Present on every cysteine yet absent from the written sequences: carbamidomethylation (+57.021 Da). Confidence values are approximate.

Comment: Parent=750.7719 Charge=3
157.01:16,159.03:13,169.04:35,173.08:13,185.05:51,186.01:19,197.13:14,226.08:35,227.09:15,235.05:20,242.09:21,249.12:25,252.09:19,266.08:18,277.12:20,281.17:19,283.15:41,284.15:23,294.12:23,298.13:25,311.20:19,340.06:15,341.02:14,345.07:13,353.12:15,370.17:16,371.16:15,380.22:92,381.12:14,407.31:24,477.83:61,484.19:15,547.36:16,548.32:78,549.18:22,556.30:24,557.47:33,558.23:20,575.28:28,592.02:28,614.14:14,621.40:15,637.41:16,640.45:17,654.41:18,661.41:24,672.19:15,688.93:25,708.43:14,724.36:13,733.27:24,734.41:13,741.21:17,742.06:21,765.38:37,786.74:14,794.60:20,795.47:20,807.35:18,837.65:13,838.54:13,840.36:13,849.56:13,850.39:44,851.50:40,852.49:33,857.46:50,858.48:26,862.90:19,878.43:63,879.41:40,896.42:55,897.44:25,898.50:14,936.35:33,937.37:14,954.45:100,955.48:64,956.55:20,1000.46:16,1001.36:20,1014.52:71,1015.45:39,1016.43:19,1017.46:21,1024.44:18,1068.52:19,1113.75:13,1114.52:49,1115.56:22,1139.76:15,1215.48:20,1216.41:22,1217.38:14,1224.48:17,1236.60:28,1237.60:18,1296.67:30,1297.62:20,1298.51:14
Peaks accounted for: 283.15 y2 +QK[Label:13C(6)15N(2)]; 380.22 y3 +P; 226.08 y4++ +A; 548.32 y5 +P; 661.41 y6 +L; 857.46 y8 +PV; 954.45 y9 +P; 477.83 y9++; 1068.52 y10 +N; 1236.60 y12 +PA; 807.35 y16++; 298.13 b2 +MR[Label:13C(6)15N(4)]; 708.43 b6; 765.38 b7 +G; 878.43 b8 +L; 1014.52 b9 +K[Label:13C(6)15N(2)]; 556.30 b10++ +P; 592.02 b11++ +A; 1296.67 b12 +N; 936.35 b18++; 266.08 y2-NH3; 381.12 y3 isotope; 549.18 y5 isotope; 858.48 y8 isotope; 879.41 b8 isotope; 955.48 y9 isotope; 1015.45 b9 isotope; 1237.60 y12 isotope; 1297.62 b12 isotope
Best candidate: MR[Label:13C(6)15N(4)]PEIAGLK[Label:13C(6)15N(2)]PANPPVLPAPQK[Label:13C(6)15N(2)], very high, 99%
Elemental formula: C83[13C]18H170N20[15N]8O26S | Mass error: +0.5 ppm | Protein: Endoplasmic reticulum mannosyl-oligosaccharide 1,2-alpha-mannosidase (MAN1B1, Q9UKM7) | Species: Homo sapiens | Order not fixed by the main ion series: M1-R2, P3-I5, P14-V15, Q20-K21

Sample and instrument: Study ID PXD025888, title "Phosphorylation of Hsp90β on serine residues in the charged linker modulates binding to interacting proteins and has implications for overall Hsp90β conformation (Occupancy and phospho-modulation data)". Species: Homo sapiens. Instrument | Orbitrap Fusion. Fragment m/z values are accurate only to about 0.5.